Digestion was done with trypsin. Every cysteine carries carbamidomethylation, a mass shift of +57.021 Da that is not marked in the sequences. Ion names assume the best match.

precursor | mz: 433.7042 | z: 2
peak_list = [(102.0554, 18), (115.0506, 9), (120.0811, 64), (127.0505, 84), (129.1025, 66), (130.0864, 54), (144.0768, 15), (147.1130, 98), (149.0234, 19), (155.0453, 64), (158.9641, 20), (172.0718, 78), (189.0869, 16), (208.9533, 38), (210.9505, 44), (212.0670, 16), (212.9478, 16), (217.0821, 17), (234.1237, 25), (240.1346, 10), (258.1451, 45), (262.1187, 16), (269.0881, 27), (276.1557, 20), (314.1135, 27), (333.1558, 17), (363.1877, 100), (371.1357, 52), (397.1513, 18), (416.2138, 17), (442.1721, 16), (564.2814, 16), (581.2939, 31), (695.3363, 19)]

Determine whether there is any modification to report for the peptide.
No modifications to list.

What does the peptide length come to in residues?
The peptide has 8 residues.

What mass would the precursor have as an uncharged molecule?
With 1.00728 as the proton mass, (m/z − 1.00728) × 2 = 865.394 Da.

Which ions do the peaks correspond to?
imm E 102.0554, imm F 120.0811, y1-18 129.1025, y1-17 130.0864, a2 144.0768, y1 147.1130, b2-17 155.0453, b2 172.0718, internal SE-28 189.0869, internal SE 217.0821, internal NF-28 234.1237, y2-18 258.1451, internal NF 262.1187, b3-17 269.0881, y2 276.1557, internal NFA 333.1558, y3 363.1877, y4-18 416.2138, y5 581.2939, y6 695.3363

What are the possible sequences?
GNNFASEK
Assignment confidence: confident
Other possibilities: none close